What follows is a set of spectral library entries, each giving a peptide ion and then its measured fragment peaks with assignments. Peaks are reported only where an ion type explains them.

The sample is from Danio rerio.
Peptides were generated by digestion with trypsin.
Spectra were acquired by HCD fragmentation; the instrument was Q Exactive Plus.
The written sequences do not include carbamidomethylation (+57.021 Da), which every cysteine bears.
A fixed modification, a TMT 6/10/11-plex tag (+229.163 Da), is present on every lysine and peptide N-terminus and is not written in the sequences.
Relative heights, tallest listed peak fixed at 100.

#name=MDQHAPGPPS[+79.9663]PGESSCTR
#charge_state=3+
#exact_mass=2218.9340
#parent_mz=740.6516
Mass | norm. int. % | ion
110.071 | 62 | imm(H)
155.081 | 23 | internal-PG
175.118 | 12 | y(1)
230.169 | 8 | cleaved tag
252.133 | 8 | internal-PGP
362.110 | 8 | internal-PPS[+79.9663]
371.180 | 92 | b(4)++
406.698 | 67 | b(5)++
447.190 | 5 | y(8)++
455.224 | 6 | b(6)++
474.730 | 13 | b(7)-H2O++
476.236 | 46 | b(2)
481.702 | 27 | y(9)-H3PO4++
483.736 | 36 | b(7)++
523.227 | 5 | y(4)
532.261 | 7 | b(8)++
578.754 | 47 | y(11)-H3PO4++
604.294 | 69 | b(3)
607.263 | 17 | y(12)-H3PO4++
610.260 | 18 | y(5)
615.298 | 19 | b(10)-H3PO4++
627.743 | 41 | y(11)++
655.791 | 64 | y(13)-H3PO4++
704.779 | 22 | y(13)++
707.989 | 26 | precursor-H3PO4+++
784.394 | 25 | a(5)
796.321 | 10 | y(7)
812.389 | 100 | b(5)
893.375 | 79 | y(8)
962.396 | 12 | y(9)-H3PO4
966.463 | 18 | b(7)
1059.449 | 52 | y(10)-H3PO4
1156.505 | 7 | y(11)-H3PO4
1213.523 | 16 | y(12)-H3PO4
1310.576 | 34 | y(13)-H3PO4
P(correct): 0.99

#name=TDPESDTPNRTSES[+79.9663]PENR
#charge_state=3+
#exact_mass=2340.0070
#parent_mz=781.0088
Mass | norm. int. % | ion
112.087 | 3 | imm(R-NH3)
158.092 | 1 | y(1)-NH3
175.118 | 11 | y(1)
230.170 | 5 | cleaved tag
272.135 | 3 | y(2)-NH3
289.161 | 15 | y(2)
331.216 | 2 | b(1)
446.243 | 38 | b(2)
498.229 | 2 | y(4)-NH3
515.256 | 29 | y(4)
584.276 | 3 | y(5)-H3PO4
634.801 | 1 | y(11)-H3PO4++
663.311 | 4 | b(10)-NH3++
671.823 | 2 | b(10)++
672.338 | 5 | b(4)
685.324 | 29 | y(12)-H3PO4++
722.344 | 2 | b(11)++
725.806 | 1 | y(12)-NH3++
734.309 | 6 | y(12)++
748.348 | 100 | precursor-H3PO4+++
765.862 | 2 | b(12)++
775.002 | 4 | precursor-H2O+++
775.335 | 7 | precursor-NH3+++
786.355 | 3 | y(14)-H3PO4++
800.351 | 2 | y(7)-H3PO4
830.384 | 4 | b(13)++
856.390 | 3 | b(6)-H2O
864.894 | 20 | b(14)-H3PO4++
874.396 | 29 | b(6)
899.400 | 17 | y(16)-H3PO4++
948.389 | 3 | y(16)++
975.444 | 3 | b(7)
977.941 | 5 | b(16)-H3PO4++
1026.932 | 2 | b(16)++
1034.963 | 3 | b(17)-H3PO4++
P(correct): 0.99

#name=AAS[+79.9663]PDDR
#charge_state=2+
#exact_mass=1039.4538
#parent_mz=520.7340
Mass | norm. int. % | ion
112.087 | 6 | imm(R-NH3)
157.108 | 1 | y(1)-H2O
158.092 | 4 | y(1)-NH3
175.118 | 47 | y(1)
230.169 | 10 | cleaved tag
273.118 | 5 | y(2)-NH3
273.212 | 5 | a(1)
290.145 | 89 | y(2)
301.206 | 10 | b(1)
344.248 | 2 | a(2)
372.243 | 8 | b(2)
388.145 | 2 | y(3)-NH3
441.264 | 44 | b(3)-H3PO4
471.744 | 100 | precursor-H3PO4++
502.223 | 28 | y(4)
511.727 | 3 | precursor-H2O++
571.243 | 2 | y(5)-H3PO4
642.281 | 2 | y(6)-H3PO4
653.343 | 33 | b(5)-H3PO4
751.320 | 5 | b(5)
768.371 | 11 | b(6)-H3PO4
P(correct): 0.99